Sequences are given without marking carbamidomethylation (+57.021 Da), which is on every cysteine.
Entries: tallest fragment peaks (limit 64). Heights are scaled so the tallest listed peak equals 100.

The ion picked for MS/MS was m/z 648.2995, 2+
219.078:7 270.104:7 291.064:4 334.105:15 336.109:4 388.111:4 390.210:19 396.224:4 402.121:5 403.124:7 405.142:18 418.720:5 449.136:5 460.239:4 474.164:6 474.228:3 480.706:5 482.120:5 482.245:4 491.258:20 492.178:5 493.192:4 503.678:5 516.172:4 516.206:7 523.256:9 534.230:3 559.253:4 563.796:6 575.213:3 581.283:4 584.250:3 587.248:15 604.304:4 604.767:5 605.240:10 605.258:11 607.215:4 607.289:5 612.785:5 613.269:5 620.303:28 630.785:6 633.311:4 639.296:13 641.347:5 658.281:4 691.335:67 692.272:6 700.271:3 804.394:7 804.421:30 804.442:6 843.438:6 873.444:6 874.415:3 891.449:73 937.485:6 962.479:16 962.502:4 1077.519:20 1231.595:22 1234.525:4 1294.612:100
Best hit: AM(+15.99)DASIAETGSAR
Match probability: 0.99
Could also be: none found
Chemical formula: C50H86N16O22S
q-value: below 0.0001
Species: Caulobacter vibrioides
Residues whose order the peaks leave open: G10-R13
Peak annotations:
219.078 7 b2
270.104 7 n/a
291.064 4 n/a
334.105 15 b3
336.109 4 n/a
388.111 4 n/a
390.210 19 y4
396.224 4 n/a
402.121 5 n/a
403.124 7 n/a
405.142 18 b4
418.720 5 n/a
449.136 5 n/a
460.239 4 n/a
474.164 6 b5-H2O
474.228 3 y5-NH3
480.706 5 n/a
482.120 5 n/a
482.245 4 n/a
491.258 20 y5
492.178 5 b5
493.192 4 n/a
503.678 5 n/a
516.172 4 n/a
516.206 7 n/a
523.256 9 n/a
534.230 3 n/a
559.253 4 n/a
563.796 6 n/a
575.213 3 n/a
581.283 4 n/a
584.250 3 n/a
587.248 15 b6-H2O
604.304 4 n/a
604.767 5 n/a
605.240 10 n/a
605.258 11 b6
607.215 4 n/a
607.289 5 n/a
612.785 5 y12++
613.269 5 n/a
620.303 28 y6
630.785 6 n/a
633.311 4 n/a
639.296 13 parent-H2O++
641.347 5 n/a
658.281 4 b7-H2O
691.335 67 y7
692.272 6 n/a
700.271 3 n/a
804.394 7 n/a
804.421 30 y8
804.442 6 n/a
843.438 6 n/a
873.444 6 y9-H2O
874.415 3 y9-NH3
891.449 73 y9
937.485 6 n/a
962.479 16 y10
962.502 4 n/a
1077.519 20 y11
1231.595 22 n/a
1234.525 4 n/a
1294.612 100 n/a

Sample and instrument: Species: Caulobacter vibrioides NA1000. Washed cell pellets lysed by pressure disruption with 0.01% SDS; FASP with DTT/iodoacetamide and overnight trypsin digestion; nanoElute C18 25 cm nano-LC coupled to timsTOF Pro, DDA-PASEF, Mascot search. Protein digestion was performed with trypsin. MS used: timsTOF Pro.